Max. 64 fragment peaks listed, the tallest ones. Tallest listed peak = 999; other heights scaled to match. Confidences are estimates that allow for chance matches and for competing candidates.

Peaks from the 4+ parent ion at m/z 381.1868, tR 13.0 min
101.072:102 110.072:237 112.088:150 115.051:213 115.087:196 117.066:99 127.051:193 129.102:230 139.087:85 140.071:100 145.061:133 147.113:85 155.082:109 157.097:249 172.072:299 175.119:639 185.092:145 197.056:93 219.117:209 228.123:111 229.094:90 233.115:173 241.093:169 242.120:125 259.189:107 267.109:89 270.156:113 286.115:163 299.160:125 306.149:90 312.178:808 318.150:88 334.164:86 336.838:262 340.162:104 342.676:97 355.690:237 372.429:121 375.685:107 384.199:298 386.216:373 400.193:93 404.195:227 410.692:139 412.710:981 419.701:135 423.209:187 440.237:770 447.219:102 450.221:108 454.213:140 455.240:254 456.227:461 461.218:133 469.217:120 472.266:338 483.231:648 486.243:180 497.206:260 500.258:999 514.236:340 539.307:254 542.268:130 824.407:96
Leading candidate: [+42.0106]-GSRGNPSGGGNVQHR, probability 99%
PTMs: acetylation on the N-terminus | Monoisotopic mass: 1520.7192 Da | Precursor error: -0.8 ppm | Explained intensity: 59% | Cleavages seen: 10 of 14
Explained peaks: Q immonium 101.072; H immonium 110.072; R-NH3 immonium 112.088; int. GG 115.051; int. SG-CO 117.066; int. SG-H2O 127.051; int. SG 145.061; int. PS-CO 157.097; int. GN 172.072; y1 175.119; int. PS 185.092; int. GGN 229.094; y4(2+) 270.156; int. GGGN 286.115; b6(2+) 306.149; y2 312.178; y10(3+) 336.838; y6(2+) 355.690; y7-NH3(2+) 375.685; y7(2+) 384.199; b4 400.193; y8-NH3(2+) 404.195; y8(2+) 412.710; y3-NH3 423.209; y3 440.237; y9-H2O(2+) 447.219; y9(2+) 456.227; a5 486.243; b5-NH3 497.206; b5 514.236; y4 539.307; y8 824.407

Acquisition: Biological source: Homo sapiens. Sample details: strain: HEK293T; medium: DMEM with 10% fetal calf serum and 2 mM glutamine; method: Q Exactive, HCD, label-free. Enzyme: trypsin. The technique used to fragment the peptides was HCD.